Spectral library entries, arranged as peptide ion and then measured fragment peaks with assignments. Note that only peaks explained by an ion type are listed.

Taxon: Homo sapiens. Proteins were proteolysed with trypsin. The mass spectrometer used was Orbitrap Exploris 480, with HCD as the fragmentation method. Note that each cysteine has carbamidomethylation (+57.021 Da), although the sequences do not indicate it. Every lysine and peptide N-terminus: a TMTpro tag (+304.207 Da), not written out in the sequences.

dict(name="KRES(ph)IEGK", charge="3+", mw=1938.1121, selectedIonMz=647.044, peaks={305.214: (76, "whole tag"), 451.320: (62, "y1"), 508.341: (121, "y2"), 511.835: (43, "b3^2"), 546.344: (295, "b4-H3PO4^2"), 602.887: (52, "b5-H3PO4^2"), 614.385: (1000, "p-H3PO4^3"), 637.383: (80, "y3"), 667.407: (48, "b6-H3PO4^2"), 750.468: (87, "y4"), 819.490: (51, "y5-H3PO4")})
Estimated confidence: 99%

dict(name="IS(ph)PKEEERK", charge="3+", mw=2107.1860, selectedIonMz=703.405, peaks={305.214: (243, "whole tag"), 368.735: (79, "y3^2"), 390.303: (76, "a1"), 418.298: (133, "b1"), 451.320: (184, "y1"), 487.320: (343, "b2-H3PO4"), 670.743: (1000, "p-H3PO4^3"), 736.464: (67, "y3"), 762.455: (351, "y7^2"), 796.966: (73, "y8-H3PO4^2")})
Estimated confidence: 98%

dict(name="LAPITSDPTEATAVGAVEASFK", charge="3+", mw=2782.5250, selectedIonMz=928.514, peaks={120.081: (140, "imm. F"), 171.113: (72, "AV internal"), 181.097: (128, "PT-H2O internal"), 199.108: (92, "PT internal"), 228.134: (43, "AVG internal"), 300.156: (31, "AVE internal"), 305.215: (91, "whole tag"), 310.139: (146, "PTE-H2O internal"), 328.151: (102, "PTE internal"), 399.187: (78, "PTEA internal"), 418.298: (171, "b1"), 451.320: (444, "y1"), 489.336: (381, "b2"), 514.250: (31, "PITSD internal"), 598.388: (252, "y2"), 671.475: (32, "a4"), 685.420: (301, "y3"), 699.473: (354, "b4"), 756.459: (209, "y4"), 800.520: (186, "b5"), 867.488: (47, "y5-H2O"), 869.543: (41, "b6-H2O"), 885.501: (217, "y5"), 887.554: (126, "b6"), 984.570: (169, "y6"), 1002.579: (1000, "b7"), 1055.605: (50, "y7"), 1112.627: (183, "y8"), 1200.677: (62, "b9"), 1211.706: (58, "y9"), 1329.720: (45, "b10"), 1400.756: (40, "b11")})
Estimated confidence: 99%